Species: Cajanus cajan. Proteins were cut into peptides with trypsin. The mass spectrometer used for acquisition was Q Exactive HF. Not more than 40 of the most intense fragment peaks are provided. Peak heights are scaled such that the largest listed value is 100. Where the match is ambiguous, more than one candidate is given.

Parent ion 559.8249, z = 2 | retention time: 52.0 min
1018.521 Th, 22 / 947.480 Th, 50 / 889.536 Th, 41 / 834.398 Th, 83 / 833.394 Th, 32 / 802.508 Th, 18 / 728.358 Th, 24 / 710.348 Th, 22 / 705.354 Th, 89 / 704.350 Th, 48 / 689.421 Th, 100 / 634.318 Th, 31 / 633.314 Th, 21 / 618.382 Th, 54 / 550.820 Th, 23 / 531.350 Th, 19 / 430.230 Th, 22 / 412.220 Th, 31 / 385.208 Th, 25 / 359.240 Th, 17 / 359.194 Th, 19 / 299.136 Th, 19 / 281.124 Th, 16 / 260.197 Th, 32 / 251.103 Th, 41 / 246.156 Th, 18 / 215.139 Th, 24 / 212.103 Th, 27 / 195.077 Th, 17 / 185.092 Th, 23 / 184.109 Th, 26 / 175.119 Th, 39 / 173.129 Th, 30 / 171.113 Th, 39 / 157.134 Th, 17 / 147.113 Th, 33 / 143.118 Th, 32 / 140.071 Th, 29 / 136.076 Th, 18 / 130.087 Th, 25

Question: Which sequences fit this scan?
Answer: QTSIASGTLIK 99%

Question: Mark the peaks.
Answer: 147.113 (y1) | 260.197 (y2) | 531.350 (y5) | 618.382 (y6) | 689.421 (y7) | 802.508 (y8) | 889.536 (y9) | 430.230 (b4) | 130.087 (y1-17) | 212.103 (b2-18) | 299.136 (b3-18) | 412.220 (b4-18) | 728.358 (b8-18) | 550.820 (precursor-18^2) | 359.194 (internal SIAS)